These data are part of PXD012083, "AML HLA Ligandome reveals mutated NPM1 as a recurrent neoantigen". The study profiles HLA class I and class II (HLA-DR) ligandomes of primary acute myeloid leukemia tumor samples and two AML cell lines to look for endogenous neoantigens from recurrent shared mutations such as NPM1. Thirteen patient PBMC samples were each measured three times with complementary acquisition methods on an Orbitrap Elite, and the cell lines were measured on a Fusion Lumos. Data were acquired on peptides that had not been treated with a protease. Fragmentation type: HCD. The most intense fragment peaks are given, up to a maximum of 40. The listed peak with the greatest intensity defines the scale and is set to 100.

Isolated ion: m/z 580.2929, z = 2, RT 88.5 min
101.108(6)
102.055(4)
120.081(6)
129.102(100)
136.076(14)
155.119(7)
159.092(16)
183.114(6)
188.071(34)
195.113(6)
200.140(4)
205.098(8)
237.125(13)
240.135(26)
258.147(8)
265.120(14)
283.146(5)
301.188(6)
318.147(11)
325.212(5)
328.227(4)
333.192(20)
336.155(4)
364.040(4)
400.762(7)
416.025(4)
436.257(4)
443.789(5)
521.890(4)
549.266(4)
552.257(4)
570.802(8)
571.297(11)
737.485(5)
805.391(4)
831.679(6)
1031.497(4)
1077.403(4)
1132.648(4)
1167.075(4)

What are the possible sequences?
KATYFSEKW
Posterior probability: 0.99

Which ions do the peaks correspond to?
101.108 [a1], 102.055 [immonium E], 120.081 [immonium F], 136.076 [immonium Y], 159.092 [immonium W], 183.114 [b2-NH3], 200.140 [b2], 205.098 [y1], 301.188 [b3], 318.147 [internal ATY-H2O], 333.192 [y2], 336.155 [internal ATY], 549.266 [y4], 571.297 [precursor-H2O^2+], 1031.497 [y8]

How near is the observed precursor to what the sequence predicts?
Theory gives m/z 580.2928; the error is then +0.2 ppm.